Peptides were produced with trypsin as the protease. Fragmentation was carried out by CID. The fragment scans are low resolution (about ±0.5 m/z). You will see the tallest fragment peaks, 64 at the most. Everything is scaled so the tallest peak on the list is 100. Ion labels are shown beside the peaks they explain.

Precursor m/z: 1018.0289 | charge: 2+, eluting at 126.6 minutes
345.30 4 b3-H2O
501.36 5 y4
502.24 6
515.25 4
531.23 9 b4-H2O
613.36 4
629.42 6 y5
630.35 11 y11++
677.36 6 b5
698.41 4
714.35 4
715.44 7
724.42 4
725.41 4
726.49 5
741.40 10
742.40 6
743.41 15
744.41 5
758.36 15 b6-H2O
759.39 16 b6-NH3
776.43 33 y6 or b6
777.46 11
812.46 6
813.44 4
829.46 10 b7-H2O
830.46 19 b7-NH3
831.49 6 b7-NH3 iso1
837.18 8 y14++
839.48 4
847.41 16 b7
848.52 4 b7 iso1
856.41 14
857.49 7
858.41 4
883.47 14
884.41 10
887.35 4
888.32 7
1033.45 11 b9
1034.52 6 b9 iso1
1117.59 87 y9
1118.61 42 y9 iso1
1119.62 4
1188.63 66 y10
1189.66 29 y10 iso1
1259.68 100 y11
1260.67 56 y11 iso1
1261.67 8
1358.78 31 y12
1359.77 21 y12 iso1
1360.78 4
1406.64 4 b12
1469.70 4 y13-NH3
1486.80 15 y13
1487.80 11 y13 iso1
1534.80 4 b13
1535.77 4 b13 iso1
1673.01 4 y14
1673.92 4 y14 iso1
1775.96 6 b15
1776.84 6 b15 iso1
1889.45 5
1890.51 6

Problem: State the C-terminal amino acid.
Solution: K (lysine).

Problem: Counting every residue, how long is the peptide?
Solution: Residue count: 17.

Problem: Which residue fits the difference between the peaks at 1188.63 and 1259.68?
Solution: The gap equals 71.05 and corresponds to alanine (A), which has a residue mass of 71.04.

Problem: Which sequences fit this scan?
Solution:
#1 NFTWQVAADPEFQQIIK: 90%

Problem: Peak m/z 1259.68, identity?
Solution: The peak at m/z 1259.68 is the ion y11, which here means the last 11 residues (AADPEFQQIIK), charge 1+.